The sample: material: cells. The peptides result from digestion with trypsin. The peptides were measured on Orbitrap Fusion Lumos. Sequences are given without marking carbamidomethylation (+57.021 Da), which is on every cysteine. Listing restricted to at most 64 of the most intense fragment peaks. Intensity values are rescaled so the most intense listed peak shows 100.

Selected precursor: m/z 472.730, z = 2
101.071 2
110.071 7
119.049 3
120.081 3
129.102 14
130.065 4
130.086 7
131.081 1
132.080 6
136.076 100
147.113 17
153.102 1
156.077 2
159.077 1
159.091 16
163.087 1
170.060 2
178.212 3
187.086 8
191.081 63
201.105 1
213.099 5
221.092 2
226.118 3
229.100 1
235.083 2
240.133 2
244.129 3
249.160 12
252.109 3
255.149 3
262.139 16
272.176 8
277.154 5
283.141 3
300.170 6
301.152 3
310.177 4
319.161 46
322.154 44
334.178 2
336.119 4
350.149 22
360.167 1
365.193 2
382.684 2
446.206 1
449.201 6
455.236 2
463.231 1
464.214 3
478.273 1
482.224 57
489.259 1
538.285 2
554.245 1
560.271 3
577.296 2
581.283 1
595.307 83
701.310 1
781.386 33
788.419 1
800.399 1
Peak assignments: 129.102 is y1-H2O, 130.086 is y1-NH3, 136.076 is immonium Y, 147.113 is y1, 159.091 is immonium W, 221.092 is int YG, 244.129 is y2-H2O, 249.160 is int LY-CO, 262.139 is y2, 272.176 is int WL-CO, 277.154 is int LY, 300.170 is int WL, 301.152 is y3-H2O, 319.161 is y3, 322.154 is a2, 336.119 is int YGD, 350.149 is b2, 382.684 is y6-NH3++, 449.201 is int LYGD, 463.231 is b3, 464.214 is precursor-NH3++, 482.224 is y4, 577.296 is y5-H2O, 595.307 is y5, 781.386 is y6
Candidate peptides:
1) YWLYGDK | 99%
Modifications: none
Elemental formula: C47H61N9O12
Calculated monoisotopic mass: 943.4440 Da
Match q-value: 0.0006
Observed mass: 943.445 Da